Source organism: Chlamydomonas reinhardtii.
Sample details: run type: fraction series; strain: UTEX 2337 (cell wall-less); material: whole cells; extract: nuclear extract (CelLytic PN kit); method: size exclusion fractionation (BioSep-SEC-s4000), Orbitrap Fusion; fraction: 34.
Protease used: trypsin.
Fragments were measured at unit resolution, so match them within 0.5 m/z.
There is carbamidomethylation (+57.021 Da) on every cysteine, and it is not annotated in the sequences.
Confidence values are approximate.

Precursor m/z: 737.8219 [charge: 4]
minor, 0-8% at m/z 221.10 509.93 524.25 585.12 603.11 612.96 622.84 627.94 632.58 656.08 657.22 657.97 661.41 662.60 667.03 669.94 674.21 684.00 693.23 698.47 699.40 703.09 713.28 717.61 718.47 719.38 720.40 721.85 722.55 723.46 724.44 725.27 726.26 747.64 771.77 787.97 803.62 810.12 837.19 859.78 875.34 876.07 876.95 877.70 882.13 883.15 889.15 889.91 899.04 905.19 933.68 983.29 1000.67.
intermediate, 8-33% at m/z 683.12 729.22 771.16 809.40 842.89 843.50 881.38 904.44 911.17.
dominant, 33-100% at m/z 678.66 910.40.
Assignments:
678.66,y12(2+)
933.68,y16(2+)
622.84,y16(3+)
747.64,y19(3+) +M(ox)QV
771.16,y20(3+) +A
809.40,y21(3+) +N
842.89,y22(3+) +T
881.38,y23(3+) +D
910.40,y24(3+) +S
683.12,b18(3+)
904.44,y24-H2O(3+) or y24-NH3(3+)
Leading candidate: GYSDTNAM(ox)QVIMHEAMHNYGLEHAGR
Conf.: 85%
Competing matches: GYSDTNAMQVIM(ox)HEAMHNYGLEHAGR (confidence 5%); GYSDTNAMQVIMHEAM(ox)HNYGLEHAGR (confidence 5%)
Modifications: oxidation on M8
Theoretical neutral mass: 2947.2800 Da
Mass error: -7.3 ppm
Explained intensity: 63%